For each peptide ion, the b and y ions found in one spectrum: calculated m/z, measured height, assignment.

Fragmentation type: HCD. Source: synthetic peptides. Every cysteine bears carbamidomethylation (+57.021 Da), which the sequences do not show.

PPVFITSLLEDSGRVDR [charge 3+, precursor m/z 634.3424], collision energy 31
175.119	24	y1
195.111	6	y3²⁺
195.113	6	b2
294.181	11	b3
345.188	36	y6²⁺
389.214	3	y3
402.702	8	y7²⁺
441.250	9	b4
523.765	3	y9²⁺
554.334	6	b5
580.307	4	y10²⁺
602.337	62	y5
623.823	17	y11²⁺
674.347	35	y12²⁺
689.369	6	y6
730.889	41	y13²⁺
742.413	5	b7
804.423	100	y14²⁺
853.957	43	y15²⁺
863.954	14	b16²⁺
902.484	69	y16²⁺
1212.651	6	b11

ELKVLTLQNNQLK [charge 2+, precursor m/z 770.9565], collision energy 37
147.113	100	y1
371.229	55	b3
470.297	58	b4
616.341	51	y5
857.484	60	y7
958.532	46	y8
1071.616	56	y9
1170.684	58	y10

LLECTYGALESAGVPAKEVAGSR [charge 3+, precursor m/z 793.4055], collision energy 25
175.119	6	y1
227.175	49	b2
262.151	6	y2
356.218	26	b3
457.756	27	y9²⁺
516.249	9	b4
571.320	5	y12²⁺
614.836	9	y13²⁺
617.296	8	b5
618.321	5	y6
679.357	21	y14²⁺
735.899	31	y15²⁺
771.418	20	y16²⁺
799.928	100	y17²⁺
881.460	71	y18²⁺
914.505	43	y9
931.984	68	y19²⁺
1011.999	69	y20²⁺
1070.595	6	y11
1076.521	85	y21²⁺
1133.063	7	y22²⁺

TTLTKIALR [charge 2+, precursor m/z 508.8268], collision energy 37
175.119	11	y1
203.103	29	b2
288.203	4	y2
300.713	7	y5²⁺
316.187	3	b3
351.237	10	y6²⁺
359.240	20	y3
407.779	11	y7²⁺
417.234	3	b4
458.303	11	y8²⁺
472.324	52	y4
600.419	49	y5
658.413	1	b6
701.467	100	y6
729.451	1	b7
814.551	58	y7
915.599	5	y8

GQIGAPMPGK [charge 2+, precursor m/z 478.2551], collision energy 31
147.113	9	y1
186.087	78	b2
204.134	7	y2
265.144	1	y5²⁺
299.171	4	b3
301.187	100	y3
427.230	1	b5
432.228	4	y4
529.280	38	y5
655.323	1	b7
657.339	55	y7
770.423	37	y8

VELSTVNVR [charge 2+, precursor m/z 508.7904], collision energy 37
175.119	17	y1
229.118	75	b2
244.153	1	y4²⁺
274.187	5	y2
294.677	1	y5²⁺
342.202	3	b3
388.230	15	y3
429.234	1	b4
487.299	18	y4
588.346	30	y5
675.378	90	y6
788.462	100	y7
917.505	22	y8

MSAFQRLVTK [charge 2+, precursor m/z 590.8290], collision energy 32
147.113	100	y1
219.080	25	b2
248.160	76	y2
290.117	10	b3
347.229	11	y3
361.176	9	b6²⁺
417.718	12	b7²⁺
446.274	11	y7²⁺
481.793	26	y8²⁺
517.776	6	b9²⁺
525.309	54	y9²⁺
721.345	11	b6
744.473	19	y6
834.429	21	b7
891.541	33	y7
933.497	58	b8
962.578	35	y8
1034.545	34	b9
1049.610	49	y9

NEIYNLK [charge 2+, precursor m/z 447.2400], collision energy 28
147.113	30	y1
260.197	95	y2
390.219	20	y6²⁺
634.283	100	b5
747.367	5	b6

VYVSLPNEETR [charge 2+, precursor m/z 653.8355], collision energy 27
175.119	1	y1
263.139	55	b2
276.167	3	y2
362.207	8	b3
373.177	6	y6²⁺
405.209	2	y3
429.719	4	y7²⁺
449.239	5	b4
473.235	1	y8²⁺
522.770	3	y9²⁺
534.252	1	y4
562.324	3	b5
604.301	1	y10²⁺
648.295	2	y5
745.348	100	y6
858.432	12	y7
945.464	55	y8
1044.532	37	y9
1207.595	2	y10

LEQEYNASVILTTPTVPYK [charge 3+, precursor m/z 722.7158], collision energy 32
147.113	13	y1
243.134	17	b2
310.176	8	y2
371.193	7	b3
407.229	100	y3
500.235	6	b4
663.298	9	b5
704.398	14	y6
805.445	10	y7
848.378	8	b7
906.493	18	y8
935.411	6	b8
1019.577	10	y9
1034.479	14	b9
1132.661	7	y10
1147.563	7	b10

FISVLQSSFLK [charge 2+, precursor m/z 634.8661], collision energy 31
147.113	14	y1
260.197	5	y2
261.160	44	b2
348.192	16	b3
407.265	6	y3
411.740	2	y7²⁺
447.260	4	b4
461.274	1	y8²⁺
494.297	6	y4
581.329	15	y5
709.388	19	y6
822.472	34	y7
921.540	13	y8
1008.572	100	y9
1121.656	3	y10

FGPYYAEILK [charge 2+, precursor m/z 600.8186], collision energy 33
147.113	31	y1
205.097	14	b2
260.197	21	y2
302.150	5	b3
373.281	9	y3
450.247	3	y7²⁺
498.774	100	y8²⁺
502.324	7	y4
527.284	12	y9²⁺
573.361	26	y5
736.424	57	y6
899.487	40	y7
996.540	12	y8
1053.562	15	y9

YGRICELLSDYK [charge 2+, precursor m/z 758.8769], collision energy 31
147.113	32	y1
310.176	79	y2
377.193	4	b3
390.179	3	b6²⁺
425.203	8	y3
446.721	6	b7²⁺
490.277	2	b4
503.263	4	b8²⁺
512.235	18	y4
546.779	2	b9²⁺
604.292	5	b10²⁺
625.319	8	y5
650.308	3	b5
685.824	2	b11²⁺
738.403	4	y6
779.350	14	b6
867.446	3	y7
892.435	20	b7
1005.519	20	b8
1027.476	4	y8
1092.551	10	b9
1140.561	3	y9
1207.578	100	b10
1370.641	13	b11

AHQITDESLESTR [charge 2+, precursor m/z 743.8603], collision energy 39
175.119	18	y1
209.103	100	b2
276.167	5	y2
337.162	44	b3
363.199	17	y3
492.241	3	y4
605.325	4	y5
692.357	15	y6
708.342	1	y12²⁺
821.400	29	y7
936.427	9	y8
1037.475	28	y9
1150.559	22	y10
1278.617	16	y11